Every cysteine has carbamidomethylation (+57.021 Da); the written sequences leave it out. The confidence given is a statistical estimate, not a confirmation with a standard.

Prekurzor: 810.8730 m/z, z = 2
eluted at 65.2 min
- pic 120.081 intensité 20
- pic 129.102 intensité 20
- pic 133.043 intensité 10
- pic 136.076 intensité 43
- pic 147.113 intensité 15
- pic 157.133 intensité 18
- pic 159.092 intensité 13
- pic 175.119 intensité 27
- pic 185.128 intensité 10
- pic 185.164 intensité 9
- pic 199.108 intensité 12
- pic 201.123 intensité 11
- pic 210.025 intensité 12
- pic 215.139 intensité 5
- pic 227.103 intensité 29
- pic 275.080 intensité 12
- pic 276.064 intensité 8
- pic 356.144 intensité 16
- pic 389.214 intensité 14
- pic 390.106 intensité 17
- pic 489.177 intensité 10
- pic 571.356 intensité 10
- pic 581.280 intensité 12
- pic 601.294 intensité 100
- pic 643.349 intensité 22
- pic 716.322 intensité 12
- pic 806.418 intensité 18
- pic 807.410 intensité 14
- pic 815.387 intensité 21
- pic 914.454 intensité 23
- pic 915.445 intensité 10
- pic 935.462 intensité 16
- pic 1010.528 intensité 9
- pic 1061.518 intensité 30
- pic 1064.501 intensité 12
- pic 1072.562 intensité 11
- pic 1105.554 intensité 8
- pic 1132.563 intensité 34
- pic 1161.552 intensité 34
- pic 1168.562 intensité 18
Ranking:
#1 GGCDVAFVVDPDVDR (prob. 0.99)
Modified residues: only the fixed ones
Formula: C68H105N19O25S
Calculated monoisotopic mass: 1619.7250 Da
Precursor error: +4.0 ppm
Share of listed intensity explained: 45%
Residues the ladder does not order: G1-C3, P11-D12, V13-D14
Marked peaks:
120.081 immonium F
133.043 immonium C(cam)
175.119 y1
275.080 b3
276.064 int. CD
389.214 y3
390.106 b4
489.177 b5
601.294 y5
716.322 y6
815.387 y7
914.454 y8
1061.518 y9
1132.563 y10
Apparently also in the isolation window: AIEM(+15.99)QLHSLEVPEEYGGPGLSR, charge 3, m/z 810.06; its peaks: b2 185.128, y7 643.349, y8 806.418, y9 935.462, y10 1064.501, y11 1161.552, b10 1168.562

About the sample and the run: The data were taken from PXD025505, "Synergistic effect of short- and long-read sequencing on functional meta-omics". Proteins co-extracted from frozen feces (Qiagen AllPrep, APP buffer precipitation); 1 µg run into one SDS gel band, in-gel reduction, alkylation and trypsin digestion; nanoLC-MS/MS with a 120 min gradient on a Q Exactive HF, data-dependent top-10. Experimental condition: organism: human gut metagenome; material: feces; clinical group: healthy; extract: protein fraction from sequential DNA/RNA/protein extraction, in-gel tryptic digest. Proteins were proteolysed with trypsin. Which instrument? Q Exactive HF.